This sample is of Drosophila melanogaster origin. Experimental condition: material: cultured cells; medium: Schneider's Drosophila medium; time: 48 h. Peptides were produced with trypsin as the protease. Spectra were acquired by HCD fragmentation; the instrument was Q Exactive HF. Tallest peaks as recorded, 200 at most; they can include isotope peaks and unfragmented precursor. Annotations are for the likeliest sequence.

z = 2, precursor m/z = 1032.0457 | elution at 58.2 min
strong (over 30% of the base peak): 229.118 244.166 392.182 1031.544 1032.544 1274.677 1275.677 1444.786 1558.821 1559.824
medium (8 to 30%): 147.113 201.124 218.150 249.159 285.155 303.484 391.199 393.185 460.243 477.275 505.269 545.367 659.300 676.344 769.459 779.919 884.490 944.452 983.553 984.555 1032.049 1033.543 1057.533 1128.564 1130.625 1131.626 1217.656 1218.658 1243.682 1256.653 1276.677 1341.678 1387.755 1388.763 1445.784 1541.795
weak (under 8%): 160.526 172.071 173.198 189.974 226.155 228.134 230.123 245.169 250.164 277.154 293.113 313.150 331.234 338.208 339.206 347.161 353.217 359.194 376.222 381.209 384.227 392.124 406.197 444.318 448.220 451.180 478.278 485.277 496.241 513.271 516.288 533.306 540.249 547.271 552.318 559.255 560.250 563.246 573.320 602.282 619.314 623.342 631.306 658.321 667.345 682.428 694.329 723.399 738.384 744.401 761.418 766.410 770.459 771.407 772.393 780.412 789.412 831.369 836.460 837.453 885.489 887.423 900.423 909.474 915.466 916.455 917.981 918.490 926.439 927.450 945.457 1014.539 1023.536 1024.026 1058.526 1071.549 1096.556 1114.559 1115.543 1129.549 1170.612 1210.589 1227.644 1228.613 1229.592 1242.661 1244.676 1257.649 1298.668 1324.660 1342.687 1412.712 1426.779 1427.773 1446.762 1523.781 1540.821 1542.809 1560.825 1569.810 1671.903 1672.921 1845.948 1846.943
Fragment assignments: {"147.113": "y1 +K", "218.150": "y2 +A", "331.234": "y3 +L", "444.318": "y4 +L", "545.367": "y5 +T", "682.428": "y6 +H", "769.459": "y7 +S", "884.490": "y8 +D", "983.553": "y9 +V", "1130.625": "y10 +F", "1217.656": "y11 +S", "1274.677": "y12 +G", "1387.755": "y13 +L", "1444.786": "y14 +G", "1558.821": "y15 +N", "779.919": "y15^2", "1671.903": "y16 +I", "836.460": "y16^2", "917.981": "y17^2 +Y", "229.118": "b2 +VE", "392.182": "b3 +Y", "505.269": "b4 +I", "619.314": "b5 +N", "676.344": "b6 +G", "789.412": "b7 +L", "1845.948": "b17", "1256.653": "y12-H2O", "1426.779": "y14-H2O", "1427.773": "y14-NH3", "1540.821": "y15-H2O", "1541.795": "y15-NH3", "909.474": "y17-NH3^2", "602.282": "b5-NH3", "658.321": "b6-H2O", "659.300": "b6-NH3", "771.407": "b7-H2O", "772.393": "b7-NH3", "915.466": "b9-H2O", "916.455": "b9-NH3", "201.124": "a2", "477.275": "a4", "761.418": "a7", "1023.536": "p-NH3^2", "1032.049": "p^2", "172.071": "int. NG", "228.134": "int. IN", "249.159": "int. YI-CO", "277.154": "int. YI", "285.155": "int. ING", "293.113": "int. EY", "391.199": "int. YIN", "406.197": "int. EYI", "448.220": "int. YING", "230.123": "b2 M+1", "250.164": "int. YI-CO M+1", "393.185": "b3 M+1", "478.278": "a4 M+1", "770.459": "y7 M+1", "885.489": "y8 M+1", "918.490": "y17^2 M+1", "984.555": "y9 M+1", "1131.626": "y10 M+1", "1218.658": "y11 M+1", "1257.649": "y12-H2O M+1", "1275.677": "y12 M+1", "1276.677": "y12 M+2", "1388.763": "y13 M+1", "1445.784": "y14 M+1", "1542.809": "y15-NH3 M+1", "1559.824": "y15 M+1", "1560.825": "y15 M+2", "1846.943": "b17 M+1"}
Ranked matches:
* VEYINGLGSFVDSHTLLAK	0.99
PTMs: none; Calculated mass: 2062.0735 Da; Mass error: +1.6 ppm; Explained intensity: 64%; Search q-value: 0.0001; Taxon: Drosophila melanogaster; Neutral mass: 2062.077 Da; Stretches of unproven order: V1-E2